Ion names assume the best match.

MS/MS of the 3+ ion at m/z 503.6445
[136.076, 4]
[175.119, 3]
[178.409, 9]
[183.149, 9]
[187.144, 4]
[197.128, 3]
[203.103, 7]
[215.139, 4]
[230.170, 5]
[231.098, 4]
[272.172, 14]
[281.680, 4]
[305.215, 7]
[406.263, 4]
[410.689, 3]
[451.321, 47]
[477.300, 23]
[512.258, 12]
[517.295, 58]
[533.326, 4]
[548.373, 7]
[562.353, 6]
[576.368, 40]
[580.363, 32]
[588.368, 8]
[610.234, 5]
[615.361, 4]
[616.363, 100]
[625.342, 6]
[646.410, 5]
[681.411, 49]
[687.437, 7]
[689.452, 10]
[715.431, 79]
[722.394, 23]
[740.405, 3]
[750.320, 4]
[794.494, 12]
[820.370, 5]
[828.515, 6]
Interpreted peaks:
451.321 → y1 +K[TMTpro]
580.363 → y2 +E
681.411 → y3 +T
794.494 → y4 +I
517.295 → b2 +[TMTpro]-PD
616.363 → b3 +V
715.431 → b4 +V
828.515 → b5 +I
562.353 → y2-H2O
281.680 → y2-H2O^2
588.368 → a3
687.437 → a4
187.144 → IT-CO internal
197.128 → IT-H2O internal
203.103 → TE-CO internal
215.139 → IT internal
231.098 → TE internal
305.215 → whole tag
Peptide candidates:
1. [TMTpro]-PDVVITEK[TMTpro]: 99%
Molecular formula: C56[13C]14H119N11[15N]4O20; Error: +0.6 ppm; Explained intensity: 68%; Bond coverage: 6 of 7; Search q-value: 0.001; From protein: T-complex protein 1 subunit gamma (CCT3, P49368); Location: 287-294; Organism: Homo sapiens; Order taken from the database: P1-D2

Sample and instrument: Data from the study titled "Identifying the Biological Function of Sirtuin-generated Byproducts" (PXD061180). Organism of origin: Homo sapiens. The protein sample was treated with trypsin for digestion. The instrument was Orbitrap Fusion Lumos, and the fragmentation method was HCD.